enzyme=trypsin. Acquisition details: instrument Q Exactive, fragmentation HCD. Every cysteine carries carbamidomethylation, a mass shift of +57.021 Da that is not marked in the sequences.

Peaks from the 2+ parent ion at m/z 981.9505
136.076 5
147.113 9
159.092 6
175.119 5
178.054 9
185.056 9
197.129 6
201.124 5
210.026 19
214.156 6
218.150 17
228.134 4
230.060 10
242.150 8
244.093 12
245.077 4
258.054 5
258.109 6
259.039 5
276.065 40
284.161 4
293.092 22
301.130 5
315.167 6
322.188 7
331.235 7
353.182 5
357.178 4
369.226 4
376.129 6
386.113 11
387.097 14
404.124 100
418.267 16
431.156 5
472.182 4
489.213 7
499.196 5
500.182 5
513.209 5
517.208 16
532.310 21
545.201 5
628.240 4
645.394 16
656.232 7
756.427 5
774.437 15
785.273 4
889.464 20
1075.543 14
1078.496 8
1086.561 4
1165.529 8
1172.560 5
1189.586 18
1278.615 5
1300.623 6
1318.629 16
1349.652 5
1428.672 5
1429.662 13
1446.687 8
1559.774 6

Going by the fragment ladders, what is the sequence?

Converting the precursor at m/z 981.9505 (2+) to neutral mass gives 1961.886 Da.

Series: y; read from: C-terminus; start: water plus a proton (19.018):
y1 147.113: +128.095 = K
y2 218.150: +71.037 = A
y3 331.235: +113.085 = L/I
y4 418.267: +87.032 = S
y5 532.310: +114.043 = N
y6 645.394: +113.084 = L/I
y7 774.437: +129.043 = E
y8 889.464: +115.027 = D
y9 1075.543: +186.079 = W
y10 1189.586: +114.043 = N
y11 1318.629: +129.043 = E
y12 1446.687: +128.058 = Q
y13 1559.774: +113.087 = L/I
Last y ion to MH+: 403.12 = a gap of unknown composition

The b ions, taken from the N-terminus, build up from a proton (1.007):
b2 276.065: +275.058 = a gap that fits C(+57.02) + D (order open)
b3 404.124: +128.059 = Q
b4 517.208: +113.084 = L/I

Putting the steps together: (275.058 Da)QLQENWDELNSLAK. This is not a full sequence. L is written for L/I.

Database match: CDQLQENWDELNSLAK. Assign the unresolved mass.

The gap of 275.058 is C[Carbamidomethyl]D, calculated 275.058.
Total: 1961.879 Da calculated, 1961.886 Da from the precursor.

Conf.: very strong
Ions assigned: 404.124 (b3); 276.065 (b2); 532.310 (y5); 889.464 (y8); 1189.586 (y10); 218.150 (y2); 1318.629 (y11); 517.208 (b4); 645.394 (y6); 418.267 (y4); 774.437 (y7); 387.097 (b3-NH3); 1075.543 (y9); 1429.662 (y12-NH3); 244.093 (int DQ); 386.113 (b3-H2O); 147.113 (y1); 242.150 (int QL); 1446.687 (y12); 331.235 (y3); 489.213 (a4); 159.092 (W immonium); 1559.774 (y13); 376.129 (a3); 258.109 (int QE); 1300.623 (y11-H2O); 315.167 (int LNS); 214.156 (int QL-CO); 500.182 (b4-NH3); 545.201 (int ENWD); 258.054 (b2-H2O); 301.130 (int NW); 201.124 (y2-NH3); 499.196 (b4-H2O); 756.427 (y7-H2O); 1428.672 (y12-H2O); 431.156 (int WDE); 1172.560 (y10-NH3); 245.077 (int DE); 357.178 (int DQL); 628.240 (b5-NH3); 228.134 (int LN)